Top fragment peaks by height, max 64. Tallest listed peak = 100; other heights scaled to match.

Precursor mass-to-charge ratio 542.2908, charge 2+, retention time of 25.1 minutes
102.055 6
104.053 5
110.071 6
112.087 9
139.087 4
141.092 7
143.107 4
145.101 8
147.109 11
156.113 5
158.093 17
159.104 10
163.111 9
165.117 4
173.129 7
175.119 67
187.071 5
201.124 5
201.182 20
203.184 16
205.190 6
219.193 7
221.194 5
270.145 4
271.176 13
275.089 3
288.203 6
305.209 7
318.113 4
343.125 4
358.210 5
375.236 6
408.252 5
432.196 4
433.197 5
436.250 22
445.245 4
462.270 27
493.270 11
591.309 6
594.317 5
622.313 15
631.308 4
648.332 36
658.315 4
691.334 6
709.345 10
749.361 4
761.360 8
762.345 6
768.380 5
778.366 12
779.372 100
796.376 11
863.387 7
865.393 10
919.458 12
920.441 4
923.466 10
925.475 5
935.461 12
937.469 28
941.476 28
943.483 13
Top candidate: (itraq8)-MGESSLR - secure
Modified residues: an iTRAQ 8-plex tag on the N-terminus
Monoisotopic mass: 1082.5697 Da
Error: -2.4 ppm
Matched intensity: 43%
Neutral mass: 1082.567 Da
Fragment ions: immonium E at 102.055 | immonium M at 104.053 | immonium R-17 at 112.087 | y1-17 at 158.093 | y1 at 175.119 | y2-17 at 271.176 | y2 at 288.203 | y3-17 at 358.210 | y3 at 375.236 | a1 at 408.252 | b1 at 436.250 | y4-17 at 445.245 | y4 at 462.270 | b2 at 493.270 | y5 at 591.309 | a3 at 594.317 | b3 at 622.313 | y6-17 at 631.308 | y6 at 648.332 | b4-18 at 691.334 | b4 at 709.345 | a5 at 768.380 | b5-18 at 778.366 | b5 at 796.376

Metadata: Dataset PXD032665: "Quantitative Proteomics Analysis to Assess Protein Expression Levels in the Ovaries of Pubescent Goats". Taxonomy: Capra hircus. Sample conditions: strain: Anhui white goat; material: ovary; itraq mix: prepubertal and pubertal ovaries. The enzyme used for digestion was trypsin. Analysis was carried out on Q Exactive HF.